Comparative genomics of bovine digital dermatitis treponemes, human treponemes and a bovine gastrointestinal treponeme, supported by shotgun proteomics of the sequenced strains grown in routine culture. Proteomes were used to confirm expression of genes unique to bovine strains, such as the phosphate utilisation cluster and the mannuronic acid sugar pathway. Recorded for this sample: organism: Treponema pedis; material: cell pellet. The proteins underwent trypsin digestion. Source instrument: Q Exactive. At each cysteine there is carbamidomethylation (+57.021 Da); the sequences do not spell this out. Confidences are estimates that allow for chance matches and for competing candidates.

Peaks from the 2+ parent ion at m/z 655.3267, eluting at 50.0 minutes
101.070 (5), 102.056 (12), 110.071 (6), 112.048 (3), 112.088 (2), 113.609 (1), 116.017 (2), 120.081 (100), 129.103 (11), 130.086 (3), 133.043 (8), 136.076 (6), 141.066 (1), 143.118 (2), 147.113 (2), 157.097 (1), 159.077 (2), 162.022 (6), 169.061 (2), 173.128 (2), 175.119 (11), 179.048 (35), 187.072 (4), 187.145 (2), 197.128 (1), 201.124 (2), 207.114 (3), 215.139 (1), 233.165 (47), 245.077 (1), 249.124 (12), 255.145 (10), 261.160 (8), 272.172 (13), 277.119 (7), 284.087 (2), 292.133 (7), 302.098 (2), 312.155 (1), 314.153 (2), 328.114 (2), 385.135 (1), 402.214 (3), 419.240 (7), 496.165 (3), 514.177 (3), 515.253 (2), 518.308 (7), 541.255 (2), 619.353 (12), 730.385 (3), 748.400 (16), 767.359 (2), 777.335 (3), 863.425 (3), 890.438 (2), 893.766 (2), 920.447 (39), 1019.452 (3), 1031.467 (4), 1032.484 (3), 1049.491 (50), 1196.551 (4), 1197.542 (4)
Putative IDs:
#1 LFEGDETVFPR [99%]
Mods: none
Theoretical neutral mass: 1308.6350 Da
Precursor mass error: +2.9 ppm
Share of listed intensity explained: 72%
Backbone bonds with an ion: 10 of 10
Source protein: CarB (TPE_2487, S6A950)
Position in protein: 423-433
Observed mass: 1308.639 Da
Peak assignments:
101.070 5 none
102.056 12 Imm-E
110.071 6 none
112.048 3 none
112.088 2 Imm-R-NH3
113.609 1 none
116.017 2 none
120.081 100 Imm-F
129.103 11 none
130.086 3 none
133.043 8 none
136.076 6 none
141.066 1 none
143.118 2 none
147.113 2 none
157.097 1 none
159.077 2 internal EG-CO
162.022 6 none
169.061 2 internal EG-H2O
173.128 2 internal TV-CO
175.119 11 y1
179.048 35 none
187.072 4 internal EG
187.145 2 none
197.128 1 none
201.124 2 internal TV
207.114 3 none
215.139 1 none
233.165 47 a2
245.077 1 internal DE
249.124 12 internal FE-CO
255.145 10 y2-NH3
261.160 8 b2
272.172 13 y2
277.119 7 internal FE
284.087 2 internal EGD-H2O
292.133 7 none
302.098 2 internal EGD
312.155 1 none
314.153 2 none
328.114 2 none
385.135 1 none
402.214 3 y3-NH3
419.240 7 y3
496.165 3 none
514.177 3 none
515.253 2 none
518.308 7 y4
541.255 2 none
619.353 12 y5
730.385 3 y6-H2O
748.400 16 y6
767.359 2 none
777.335 3 none
863.425 3 y7
890.438 2 none
893.766 2 none
920.447 39 y8
1019.452 3 none
1031.467 4 none
1032.484 3 none
1049.491 50 y9
1196.551 4 y10
1197.542 4 none